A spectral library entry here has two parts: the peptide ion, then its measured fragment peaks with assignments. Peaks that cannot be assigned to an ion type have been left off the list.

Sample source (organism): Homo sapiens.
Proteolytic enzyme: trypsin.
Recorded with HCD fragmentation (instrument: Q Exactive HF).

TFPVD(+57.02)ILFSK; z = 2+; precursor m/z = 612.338
[86.097, 65] [imm(L/I)]
[120.081, 46] [imm(F)]
[129.102, 22] [y1-H2O]
[130.086, 8] [y1-NH3]
[147.113, 8] [y1]
[169.133, 37] [int(PV-CO)]
[197.128, 13] [int(PV)]
[199.181, 8] [int(IL-CO)]
[216.135, 2] [y2-H2O]
[221.128, 100] [a2]
[227.175, 6] [int(IL)]
[233.164, 2] [int(LF-CO)]
[234.145, 11] [y2]
[249.123, 10] [b2]
[258.145, 9] [int(D(+57.02)I-CO)]
[261.161, 1] [int(LF)]
[272.126, 5] [int(VD(+57.02))]
[286.139, 13] [int(D(+57.02)I)]
[348.191, 2] [int(LFS)]
[369.176, 36] [int(PVD(+57.02))]
[381.212, 13] [y3]
[399.224, 8] [int(D(+57.02)IL)]
[482.261, 24] [int(PVD(+57.02)I)]
[488.282, 16] [y8²⁺]
[494.297, 14] [y4]
[595.348, 9] [int(PVD(+57.02)IL)]
[607.379, 7] [y5]
[742.412, 4] [int(PVD(+57.02)ILF)]
[779.428, 27] [y6]
[878.499, 12] [y7]
[975.551, 22] [y8]
Certainty: 90%